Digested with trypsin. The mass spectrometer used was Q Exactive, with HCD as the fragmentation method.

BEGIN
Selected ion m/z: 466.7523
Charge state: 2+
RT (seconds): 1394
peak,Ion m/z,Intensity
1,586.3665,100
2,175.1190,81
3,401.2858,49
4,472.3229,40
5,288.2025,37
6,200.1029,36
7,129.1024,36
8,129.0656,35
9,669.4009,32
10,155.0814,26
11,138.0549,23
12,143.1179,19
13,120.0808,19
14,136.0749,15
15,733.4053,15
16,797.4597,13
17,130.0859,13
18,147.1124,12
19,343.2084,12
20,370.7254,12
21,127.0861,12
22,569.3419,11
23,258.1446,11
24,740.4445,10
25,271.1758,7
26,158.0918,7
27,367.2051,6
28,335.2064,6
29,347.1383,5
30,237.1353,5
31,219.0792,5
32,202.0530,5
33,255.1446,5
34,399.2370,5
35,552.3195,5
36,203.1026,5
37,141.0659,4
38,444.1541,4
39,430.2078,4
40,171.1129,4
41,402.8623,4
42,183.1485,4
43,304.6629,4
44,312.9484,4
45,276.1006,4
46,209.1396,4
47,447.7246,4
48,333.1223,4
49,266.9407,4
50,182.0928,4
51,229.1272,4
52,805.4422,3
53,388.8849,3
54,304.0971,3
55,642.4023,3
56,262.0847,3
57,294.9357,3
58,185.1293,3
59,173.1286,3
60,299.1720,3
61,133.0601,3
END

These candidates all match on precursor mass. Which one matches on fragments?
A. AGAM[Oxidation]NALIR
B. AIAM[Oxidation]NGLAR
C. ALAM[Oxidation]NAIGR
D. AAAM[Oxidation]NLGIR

Candidate A: AGAM[Oxidation]NALIR.

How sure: 95%
Matched peaks: y5 586.37; y1 175.12; y3 401.29; y4 472.32; y2 288.20; b3 200.10; b2 129.07; y6-CH4SO 669.40; y6 733.41; y8-CH4SO 797.46; y5-NH3 569.34; y7-CH4SO 740.44; y2-NH3 271.18; y1-NH3 158.09; y6 2+ 367.21; y6-CH4SO 2+ 335.21; b4 347.14; internal AM[Oxidation] 219.08; b5-NH3 444.15; internal GAM[Oxidation] 276.10; internal AM[Oxidation]N 333.12; b3-H2O 182.09; internal M[Oxidation]N 262.08; internal AL 185.13; internal NAL 299.17